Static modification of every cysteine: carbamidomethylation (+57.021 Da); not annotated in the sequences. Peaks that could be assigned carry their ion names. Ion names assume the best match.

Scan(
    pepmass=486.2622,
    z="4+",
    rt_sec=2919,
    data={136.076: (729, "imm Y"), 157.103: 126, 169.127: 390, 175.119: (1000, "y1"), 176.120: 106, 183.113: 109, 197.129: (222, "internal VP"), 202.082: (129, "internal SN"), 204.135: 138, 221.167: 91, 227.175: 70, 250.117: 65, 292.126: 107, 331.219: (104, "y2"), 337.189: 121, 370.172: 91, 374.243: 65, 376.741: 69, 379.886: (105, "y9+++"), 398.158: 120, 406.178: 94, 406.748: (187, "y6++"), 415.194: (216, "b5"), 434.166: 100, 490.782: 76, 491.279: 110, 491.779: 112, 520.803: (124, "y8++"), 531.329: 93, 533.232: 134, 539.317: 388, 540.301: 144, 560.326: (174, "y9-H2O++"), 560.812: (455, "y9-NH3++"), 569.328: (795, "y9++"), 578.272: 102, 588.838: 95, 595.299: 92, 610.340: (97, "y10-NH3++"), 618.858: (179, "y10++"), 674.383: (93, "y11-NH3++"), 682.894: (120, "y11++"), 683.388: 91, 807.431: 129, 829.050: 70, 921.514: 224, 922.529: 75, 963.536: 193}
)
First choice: VGGSNYQVPVEVRPERR, 99%
Modifications: none
Calculated mass: 1941.0181 Da
Mass error: +0.8 ppm
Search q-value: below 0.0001
Protein: Small ribosomal subunit protein uS7 (rpsG, Q8CWU6)
Protein's organism: Streptococcus pneumoniae
Precursor neutral mass: 1941.020 Da

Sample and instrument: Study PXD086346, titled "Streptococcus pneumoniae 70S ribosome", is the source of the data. The sample under study is from Streptococcus pneumoniae TIGR4. Proteolysis was carried out with trypsin. These spectra were measured on Q Exactive HF.